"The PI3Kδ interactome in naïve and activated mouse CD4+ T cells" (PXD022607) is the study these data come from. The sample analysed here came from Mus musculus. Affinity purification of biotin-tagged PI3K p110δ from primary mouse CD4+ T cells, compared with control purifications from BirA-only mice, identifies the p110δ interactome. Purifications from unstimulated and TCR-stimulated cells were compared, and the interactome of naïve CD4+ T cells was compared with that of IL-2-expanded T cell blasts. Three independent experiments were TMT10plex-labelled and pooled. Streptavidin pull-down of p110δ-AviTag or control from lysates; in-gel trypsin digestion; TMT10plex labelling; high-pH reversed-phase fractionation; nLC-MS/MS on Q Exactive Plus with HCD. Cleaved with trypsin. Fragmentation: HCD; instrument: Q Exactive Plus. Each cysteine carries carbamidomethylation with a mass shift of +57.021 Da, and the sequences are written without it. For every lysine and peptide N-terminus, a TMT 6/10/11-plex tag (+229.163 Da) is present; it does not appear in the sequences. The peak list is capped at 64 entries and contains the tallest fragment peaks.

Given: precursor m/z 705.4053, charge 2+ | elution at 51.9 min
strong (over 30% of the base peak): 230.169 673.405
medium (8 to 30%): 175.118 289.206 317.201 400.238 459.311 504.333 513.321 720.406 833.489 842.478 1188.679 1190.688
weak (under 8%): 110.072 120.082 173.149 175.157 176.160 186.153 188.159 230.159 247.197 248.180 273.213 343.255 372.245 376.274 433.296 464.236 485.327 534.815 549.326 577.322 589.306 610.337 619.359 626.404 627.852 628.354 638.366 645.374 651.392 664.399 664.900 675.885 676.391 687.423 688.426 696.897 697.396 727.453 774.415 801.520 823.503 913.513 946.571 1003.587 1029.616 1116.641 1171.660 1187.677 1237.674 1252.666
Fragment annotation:
376.274,y1 +K
433.296,y2 +G
504.333,y3 +A
619.359,y4 +D
720.406,y5 +T
833.489,y6 +L
946.571,y7 +I
317.201,b1 +S
464.236,b2 +M[Oxidation]
577.322,b3 +I
1029.616,y8-CH4SO
400.238,b2-CH4SO
513.321,b3-CH4SO
626.404,b4-CH4SO
727.453,b5-CH4SO
842.478,b6-CH4SO
913.513,b7-CH4SO
289.206,a1
549.326,a3
673.405,parent-CH4SO^2
696.897,parent-NH3^2
230.169,cleaved tag
Best hit: SM[Oxidation]ILTDAGK [very high, 99%]
Chemical formula: C55[13C]8H110N12[15N]2O19S
Calculated mass: 1408.8001 Da
Share of listed intensity explained: 67%
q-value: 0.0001
Protein: Rho GTPase-activating protein 15 (Arhgap15, Q811M1)
Residues: 51-59
Taxon: Mus musculus
Stretches of unproven order: none